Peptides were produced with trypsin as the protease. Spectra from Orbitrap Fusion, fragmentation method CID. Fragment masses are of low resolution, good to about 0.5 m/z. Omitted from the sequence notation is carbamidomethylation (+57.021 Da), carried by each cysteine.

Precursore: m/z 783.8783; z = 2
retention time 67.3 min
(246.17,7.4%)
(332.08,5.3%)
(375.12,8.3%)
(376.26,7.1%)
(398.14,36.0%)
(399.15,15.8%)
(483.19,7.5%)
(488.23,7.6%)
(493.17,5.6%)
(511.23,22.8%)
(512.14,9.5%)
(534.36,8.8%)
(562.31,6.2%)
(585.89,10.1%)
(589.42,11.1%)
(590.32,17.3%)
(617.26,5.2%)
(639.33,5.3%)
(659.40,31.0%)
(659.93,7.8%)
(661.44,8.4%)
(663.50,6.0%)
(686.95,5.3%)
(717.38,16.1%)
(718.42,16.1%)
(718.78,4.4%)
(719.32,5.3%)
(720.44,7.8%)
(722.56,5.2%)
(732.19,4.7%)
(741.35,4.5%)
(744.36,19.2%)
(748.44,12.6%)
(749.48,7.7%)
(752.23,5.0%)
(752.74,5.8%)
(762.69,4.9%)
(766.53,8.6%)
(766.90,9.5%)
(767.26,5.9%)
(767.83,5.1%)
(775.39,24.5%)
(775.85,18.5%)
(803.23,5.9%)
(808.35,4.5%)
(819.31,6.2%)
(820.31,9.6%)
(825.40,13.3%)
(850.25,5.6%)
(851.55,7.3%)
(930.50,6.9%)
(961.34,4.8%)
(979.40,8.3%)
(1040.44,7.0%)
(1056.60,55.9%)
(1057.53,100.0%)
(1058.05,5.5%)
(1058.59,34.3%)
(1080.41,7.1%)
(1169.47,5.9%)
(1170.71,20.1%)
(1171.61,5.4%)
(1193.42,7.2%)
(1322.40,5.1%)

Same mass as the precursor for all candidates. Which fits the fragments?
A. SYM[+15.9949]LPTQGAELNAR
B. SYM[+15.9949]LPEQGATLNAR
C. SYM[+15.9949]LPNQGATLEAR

C (SYM[+15.9949]LPNQGATLEAR). The matched b and y ions number 5 for A, 5 for B and 12 for C.

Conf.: 99%
Fragment matches: 246.17: y2; 375.12: y3; 398.14: b3; 483.19: a4; 488.23: y4; 493.17: b4-H2O; 511.23: b4; 512.14: b4+i; 589.42: y5; 590.32: b5-H2O; 717.38: y7; 775.85: prec-NH3²⁺; 850.25: b7; 961.34: b9-NH3; 1056.60: y10